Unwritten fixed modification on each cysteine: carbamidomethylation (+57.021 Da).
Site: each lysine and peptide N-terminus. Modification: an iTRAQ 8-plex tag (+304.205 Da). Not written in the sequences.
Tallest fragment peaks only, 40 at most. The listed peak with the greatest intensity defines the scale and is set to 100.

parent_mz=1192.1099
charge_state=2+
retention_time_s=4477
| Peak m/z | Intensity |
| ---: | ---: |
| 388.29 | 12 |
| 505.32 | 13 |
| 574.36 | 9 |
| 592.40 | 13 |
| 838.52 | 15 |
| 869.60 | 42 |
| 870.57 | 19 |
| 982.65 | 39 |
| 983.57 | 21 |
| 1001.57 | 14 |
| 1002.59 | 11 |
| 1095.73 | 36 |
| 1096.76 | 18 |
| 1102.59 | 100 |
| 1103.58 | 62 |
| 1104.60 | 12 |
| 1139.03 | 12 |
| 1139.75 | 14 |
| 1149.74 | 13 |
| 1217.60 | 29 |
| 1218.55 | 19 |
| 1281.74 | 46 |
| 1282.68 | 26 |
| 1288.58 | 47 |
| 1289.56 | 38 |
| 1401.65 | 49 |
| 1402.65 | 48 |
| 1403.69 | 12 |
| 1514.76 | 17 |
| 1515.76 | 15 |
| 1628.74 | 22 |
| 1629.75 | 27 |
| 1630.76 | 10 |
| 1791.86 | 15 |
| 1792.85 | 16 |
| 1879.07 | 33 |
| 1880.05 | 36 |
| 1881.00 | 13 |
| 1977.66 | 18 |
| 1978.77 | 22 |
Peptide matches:
  TVSYNILADTYAQTEFSR, 99%
PTMs: only the fixed ones; Molecular formula: C99[13C]7H163N26[15N]O35; Calculated mass: 2382.2010 Da; Precursor error: +1.8 ppm; Share of listed intensity explained: 88%; Cleavages seen: 10 of 17; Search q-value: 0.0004; Protein: 2',5'-phosphodiesterase 12 (Pde12, Q6AXQ5); Measured neutral mass: 2382.205 Da; Residues whose order the peaks leave open: T1-V2, A12-R18
Peak identities: y9 (1102.59), y9 M+1 (1103.58), y12 (1401.65), y12 M+1 (1402.65), y11 (1288.58), b9 (1281.74), b5 (869.60), b6 (982.65), y11 M+1 (1289.56), y16 M+1 (1880.05), b7 (1095.73), y16 (1879.07), y10 (1217.60), y14 M+1 (1629.75), b9 M+1 (1282.68), y14 (1628.74), b6 M+1 (983.57), y10 M+1 (1218.55), b5 M+1 (870.57), b7 M+1 (1096.76), y13 (1514.76), y15 M+1 (1792.85), y7 (838.52), y15 (1791.86), y13 M+1 (1515.76), y8 (1001.57), b3 (592.40), b2 (505.32), b8-NH3 (1149.74), y8 M+1 (1002.59), b3-H2O (574.36)

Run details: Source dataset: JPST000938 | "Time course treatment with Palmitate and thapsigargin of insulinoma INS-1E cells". In terms of species, the sample is from Rattus rattus. Sample conditions: material: INS-1E insulinoma cells; strain: INS-1E. Enzyme used for proteolysis: trypsin. The mass spectrometer used was LTQ Orbitrap Velos, with CID as the fragmentation method. Expect fragment mass errors of up to 0.5 m/z.